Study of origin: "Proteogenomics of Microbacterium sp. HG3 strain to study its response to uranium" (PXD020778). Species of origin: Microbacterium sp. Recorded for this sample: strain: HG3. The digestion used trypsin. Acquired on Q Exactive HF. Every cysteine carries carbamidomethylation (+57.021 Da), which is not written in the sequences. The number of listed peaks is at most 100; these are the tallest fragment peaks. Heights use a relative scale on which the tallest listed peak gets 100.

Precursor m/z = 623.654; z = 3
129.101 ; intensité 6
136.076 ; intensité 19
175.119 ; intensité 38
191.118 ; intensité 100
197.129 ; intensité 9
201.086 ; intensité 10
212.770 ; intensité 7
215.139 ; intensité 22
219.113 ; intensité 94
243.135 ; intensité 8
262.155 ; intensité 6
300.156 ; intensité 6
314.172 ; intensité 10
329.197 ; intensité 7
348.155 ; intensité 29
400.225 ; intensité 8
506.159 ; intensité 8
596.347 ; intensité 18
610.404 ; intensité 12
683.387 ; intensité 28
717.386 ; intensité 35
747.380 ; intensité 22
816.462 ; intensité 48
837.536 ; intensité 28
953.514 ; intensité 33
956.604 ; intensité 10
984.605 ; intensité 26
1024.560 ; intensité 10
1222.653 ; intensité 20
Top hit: FAELADPTAHVSNVLER
ID confidence: 99%
Modified residues: none | Elemental formula: C82H129N23O27 | Calculated mass: 1867.9428 Da | Intensity explained: 68% | Bonds covered: 8 of 16 | Neutral mass: 1867.940 Da
Explained peaks:
191.118: a2
219.113: b2
816.462: y7
175.119: y1
717.386: y6
953.514: y8
348.155: b3
215.139: int. EL-CO
1222.653: y11
201.086: int. AE
1024.560: y9
314.172: int. AEL
243.135: int. EL
300.156: int. LAD